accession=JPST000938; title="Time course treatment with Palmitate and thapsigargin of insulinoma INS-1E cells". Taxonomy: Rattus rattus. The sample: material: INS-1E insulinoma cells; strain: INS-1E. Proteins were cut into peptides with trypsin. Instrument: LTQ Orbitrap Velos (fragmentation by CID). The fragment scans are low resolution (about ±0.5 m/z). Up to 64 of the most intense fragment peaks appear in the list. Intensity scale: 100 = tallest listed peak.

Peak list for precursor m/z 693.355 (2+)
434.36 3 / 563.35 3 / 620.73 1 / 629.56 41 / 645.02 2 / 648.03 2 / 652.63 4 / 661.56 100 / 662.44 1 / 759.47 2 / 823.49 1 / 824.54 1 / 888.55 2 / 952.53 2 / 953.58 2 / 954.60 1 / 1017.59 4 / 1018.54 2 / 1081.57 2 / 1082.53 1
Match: (+304.21)-EEM(+15.99)LQM(+15.99)IR, probability 90%
Molecular formula: C50[13C]7H100N15[15N]O19S2
Calculated mass: 1384.6997 Da
Share of listed intensity explained: 3%
Bond coverage: 1 of 7
Protein match: SWI/SNF related, matrix associated, actin dependent regulator of chromatin, subfamily a, member 1 (Smarca1, A0A8I5YCJ3)
Residues: 655-662
Neutral mass: 1384.695 Da
Residues the ladder does not order: E2-R8
Peak assignments:
434.36  b1
1081.57  b6-NH3
1082.53  b6-NH3 isotope